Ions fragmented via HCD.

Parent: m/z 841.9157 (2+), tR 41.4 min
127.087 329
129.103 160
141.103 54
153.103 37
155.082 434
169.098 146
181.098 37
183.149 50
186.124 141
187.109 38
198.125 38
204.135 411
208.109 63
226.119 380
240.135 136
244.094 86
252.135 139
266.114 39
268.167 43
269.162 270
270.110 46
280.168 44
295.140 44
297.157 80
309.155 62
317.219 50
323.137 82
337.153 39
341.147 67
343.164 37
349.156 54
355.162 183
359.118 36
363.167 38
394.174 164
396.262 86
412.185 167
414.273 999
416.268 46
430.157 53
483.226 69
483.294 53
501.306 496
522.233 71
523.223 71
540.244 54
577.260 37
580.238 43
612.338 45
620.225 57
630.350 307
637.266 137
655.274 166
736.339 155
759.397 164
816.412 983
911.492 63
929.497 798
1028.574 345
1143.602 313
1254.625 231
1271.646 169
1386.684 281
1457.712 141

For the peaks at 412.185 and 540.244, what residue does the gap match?
A difference of 128.059 is observed; it matches glutamine (Q), residue mass 128.059.

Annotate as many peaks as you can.
a2 at 127.09 | y1-H2O at 129.10 | int(PA-CO) at 141.10 | b2 at 155.08 | int(PA) at 169.10 | y2-H2O at 186.12 | y2-NH3 at 187.11 | a3 at 198.13 | y2 at 204.14 | b3-H2O at 208.11 | b3 at 226.12 | int(PAA) at 240.14 | int(DQ) at 244.09 | int(PLG) at 268.17 | a4 at 269.16 | b4 at 297.16 | y3 at 317.22 | int(QDV) at 343.16 | int(PAAD) at 355.16 | b5-H2O at 394.17 | y4-H2O at 396.26 | b5 at 412.19 | y4 at 414.27 | int(ADQD) at 430.16 | y5-H2O at 483.29 | y5 at 501.31 | b6-H2O at 522.23 | b6-NH3 at 523.22 | b6 at 540.24 | y6-H2O at 612.34 | y6 at 630.35 | b7-H2O at 637.27 | b7 at 655.27 | b8-H2O at 736.34 | y7 at 759.40 | y8 at 816.41 | y9-H2O at 911.49 | y9 at 929.50 | y10 at 1028.57 | y11 at 1143.60 | y12-NH3 at 1254.63 | y12 at 1271.65 | y13 at 1386.68 | y14 at 1457.71

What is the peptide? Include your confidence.
GPAADQDVLGEESPLGK
How sure: confident, 99%
Close rivals: none found

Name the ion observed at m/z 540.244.
The ion at m/z 540.244 is b6, corresponding to the first 6 residues (GPAADQ), charge 1+.

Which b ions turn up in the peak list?
b2, b3, b4, b5, b6 and b7.

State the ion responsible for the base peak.
Identity of m/z 414.273: y4 - the last 4 residues (PLGK), charge 1+.